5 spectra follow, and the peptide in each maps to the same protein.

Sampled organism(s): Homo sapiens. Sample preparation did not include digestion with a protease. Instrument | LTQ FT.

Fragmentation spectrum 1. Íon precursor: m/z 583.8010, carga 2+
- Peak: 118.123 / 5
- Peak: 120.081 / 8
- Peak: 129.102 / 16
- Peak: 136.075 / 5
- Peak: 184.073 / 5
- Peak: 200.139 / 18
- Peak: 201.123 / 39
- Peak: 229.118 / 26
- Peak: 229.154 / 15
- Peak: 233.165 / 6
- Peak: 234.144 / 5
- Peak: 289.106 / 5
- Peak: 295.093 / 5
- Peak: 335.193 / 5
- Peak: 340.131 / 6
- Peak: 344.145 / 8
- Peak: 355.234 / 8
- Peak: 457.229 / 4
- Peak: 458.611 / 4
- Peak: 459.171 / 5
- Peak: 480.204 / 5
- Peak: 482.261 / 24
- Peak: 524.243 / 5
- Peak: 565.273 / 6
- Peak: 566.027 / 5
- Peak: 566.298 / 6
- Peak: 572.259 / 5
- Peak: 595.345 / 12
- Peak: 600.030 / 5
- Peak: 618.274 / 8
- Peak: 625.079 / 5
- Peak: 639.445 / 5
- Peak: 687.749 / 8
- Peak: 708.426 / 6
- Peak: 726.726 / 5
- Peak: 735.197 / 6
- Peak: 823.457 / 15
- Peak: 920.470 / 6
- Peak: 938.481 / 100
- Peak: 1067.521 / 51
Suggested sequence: VEDDLIFTSK, probability 99%
Peaks accounted for: y2+ (234.144), y3+ (335.193), y4+ (482.261), y5+ (595.345), y6+ (708.426), y7+ (823.457), y8+ (938.481), y9+ (1067.521), b2+ (229.118), b3+ (344.145), b4+ (459.171), b5+ (572.259), y1-H2O+ (129.102), y8-H2O+ (920.470), a2+ (201.123), internal-DDLI (457.229), F immonium (120.081)

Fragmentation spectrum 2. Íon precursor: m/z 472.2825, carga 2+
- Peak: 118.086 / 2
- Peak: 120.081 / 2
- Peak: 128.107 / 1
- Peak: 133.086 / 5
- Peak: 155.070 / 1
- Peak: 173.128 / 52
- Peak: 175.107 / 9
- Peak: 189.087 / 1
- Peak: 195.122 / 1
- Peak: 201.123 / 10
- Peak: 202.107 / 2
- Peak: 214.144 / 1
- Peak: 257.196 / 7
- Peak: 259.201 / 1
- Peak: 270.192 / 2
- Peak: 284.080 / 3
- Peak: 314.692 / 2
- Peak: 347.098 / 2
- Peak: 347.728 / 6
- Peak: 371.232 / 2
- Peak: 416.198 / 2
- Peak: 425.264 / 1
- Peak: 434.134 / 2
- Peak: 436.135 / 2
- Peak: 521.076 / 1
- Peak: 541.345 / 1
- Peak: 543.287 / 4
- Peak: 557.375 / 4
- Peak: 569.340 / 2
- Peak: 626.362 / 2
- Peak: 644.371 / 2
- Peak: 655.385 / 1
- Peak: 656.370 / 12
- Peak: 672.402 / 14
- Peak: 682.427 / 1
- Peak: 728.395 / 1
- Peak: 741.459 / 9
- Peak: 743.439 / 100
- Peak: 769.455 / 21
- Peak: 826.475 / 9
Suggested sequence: SLADRLIGV, probability 99%
Peaks accounted for: y1+ (118.086), y2+ (175.107), y5+ (557.375), y6+ (672.402), y7+ (743.439), b2+ (201.123), b5+ (543.287), b6+ (656.370), b7+ (769.455), b8+ (826.475), a2+ (173.128), a7+ (741.459), internal-RL (270.192)

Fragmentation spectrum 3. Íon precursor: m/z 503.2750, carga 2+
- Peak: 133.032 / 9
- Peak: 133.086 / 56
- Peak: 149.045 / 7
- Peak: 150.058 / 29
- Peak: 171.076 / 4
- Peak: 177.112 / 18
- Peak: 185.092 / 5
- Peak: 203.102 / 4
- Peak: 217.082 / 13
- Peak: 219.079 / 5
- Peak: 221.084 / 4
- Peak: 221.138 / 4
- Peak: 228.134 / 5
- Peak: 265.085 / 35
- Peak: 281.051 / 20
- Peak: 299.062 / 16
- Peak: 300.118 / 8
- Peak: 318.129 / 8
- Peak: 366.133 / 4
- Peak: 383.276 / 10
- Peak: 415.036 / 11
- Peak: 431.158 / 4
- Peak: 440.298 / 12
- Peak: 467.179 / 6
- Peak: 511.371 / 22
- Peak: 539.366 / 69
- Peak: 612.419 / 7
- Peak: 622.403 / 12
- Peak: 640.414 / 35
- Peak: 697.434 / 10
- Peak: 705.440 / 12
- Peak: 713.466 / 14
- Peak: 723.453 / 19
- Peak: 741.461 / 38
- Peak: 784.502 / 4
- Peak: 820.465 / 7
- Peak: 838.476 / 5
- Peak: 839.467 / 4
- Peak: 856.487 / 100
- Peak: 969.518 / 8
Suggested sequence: RLIGVTTDM, probability 99%
Peaks accounted for: y1+ (150.058), y2+ (265.085), y3+ (366.133), y4+ (467.179), b3+ (383.276), b4+ (440.298), b5+ (539.366), b6+ (640.414), b7+ (741.461), b8+ (856.487), b6-H2O+ (622.403), b7-H2O+ (723.453), b8-H2O+ (838.476), b8-NH3+ (839.467), a5+ (511.371), a6+ (612.419), a7+ (713.466), internal-TT-H2O (185.092), internal-TT (203.102), internal-TD (217.082), internal-TTD-H2O (300.118), internal-TTD (318.129)

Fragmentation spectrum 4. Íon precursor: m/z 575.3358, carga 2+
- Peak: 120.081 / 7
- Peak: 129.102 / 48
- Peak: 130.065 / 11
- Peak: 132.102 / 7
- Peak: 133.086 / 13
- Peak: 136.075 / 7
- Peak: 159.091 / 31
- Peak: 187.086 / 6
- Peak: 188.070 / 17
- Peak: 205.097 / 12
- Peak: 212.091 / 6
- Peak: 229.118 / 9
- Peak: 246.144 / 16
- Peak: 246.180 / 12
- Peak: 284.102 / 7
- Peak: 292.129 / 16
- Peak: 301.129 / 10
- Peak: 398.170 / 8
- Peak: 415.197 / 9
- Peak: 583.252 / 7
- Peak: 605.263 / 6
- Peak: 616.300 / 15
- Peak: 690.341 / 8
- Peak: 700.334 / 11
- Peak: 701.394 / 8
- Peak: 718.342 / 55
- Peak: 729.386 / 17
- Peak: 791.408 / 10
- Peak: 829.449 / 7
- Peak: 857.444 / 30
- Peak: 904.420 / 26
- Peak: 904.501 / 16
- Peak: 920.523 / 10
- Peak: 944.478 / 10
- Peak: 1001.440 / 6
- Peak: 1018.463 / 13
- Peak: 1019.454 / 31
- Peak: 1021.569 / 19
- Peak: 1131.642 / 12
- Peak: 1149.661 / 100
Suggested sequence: KTIDFWLKV, probability 99%
Peaks accounted for: y2+ (246.180), y7+ (920.523), y8+ (1021.569), b6+ (791.408), b7+ (904.501), parent+ (1149.661), F immonium (120.081), W immonium (159.091)
Looks chimeric with: KEMESIWNL, 2+, precursor 575.28. Ions: y1+ (132.102), y2+ (246.144), b5+ (605.263), b6+ (718.342), b7+ (904.420), b8+ (1018.463)

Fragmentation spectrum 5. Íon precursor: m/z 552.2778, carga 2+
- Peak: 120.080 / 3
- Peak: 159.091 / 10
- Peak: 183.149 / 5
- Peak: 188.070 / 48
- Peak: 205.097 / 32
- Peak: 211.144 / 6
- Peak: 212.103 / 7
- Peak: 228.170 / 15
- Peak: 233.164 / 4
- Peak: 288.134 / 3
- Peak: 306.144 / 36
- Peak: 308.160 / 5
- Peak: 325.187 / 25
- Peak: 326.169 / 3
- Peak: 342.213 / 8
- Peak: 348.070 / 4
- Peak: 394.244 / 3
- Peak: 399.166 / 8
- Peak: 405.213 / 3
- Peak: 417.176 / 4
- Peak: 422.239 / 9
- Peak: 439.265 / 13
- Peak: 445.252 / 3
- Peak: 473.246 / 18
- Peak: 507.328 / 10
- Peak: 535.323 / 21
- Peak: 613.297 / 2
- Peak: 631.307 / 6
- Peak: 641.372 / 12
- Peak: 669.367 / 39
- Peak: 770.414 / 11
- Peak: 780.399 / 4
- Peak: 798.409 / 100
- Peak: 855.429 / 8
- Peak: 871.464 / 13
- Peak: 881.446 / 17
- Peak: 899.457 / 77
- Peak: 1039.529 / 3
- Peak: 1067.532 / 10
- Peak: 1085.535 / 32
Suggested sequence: RTNTPVETW, probability 99%
Peaks accounted for: y1+ (205.097), y2+ (306.144), y5+ (631.307), b4+ (473.246), b6+ (669.367), b7+ (798.409), b8+ (899.457), y2-H2O+ (288.134), y3-H2O+ (417.176), y5-H2O+ (613.297), b7-H2O+ (780.399), b8-H2O+ (881.446), a4+ (445.252), a6+ (641.372), a7+ (770.414), a8+ (871.464), internal-PVE-H2O (308.160), internal-PVE (326.169), W immonium (159.091)

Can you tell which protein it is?
Endosome/lysosome-associated apoptosis and autophagy regulator 1 (ELAPOR1, Q6UXG2).

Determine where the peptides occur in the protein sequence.
RTNTPVETW (520-528), SLADRLIGV (761-769), RLIGVTTDM (765-773), KTIDFWLKV (903-911), VEDDLIFTSK (969-978).

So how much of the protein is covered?
41 out of 1013 residues (4%).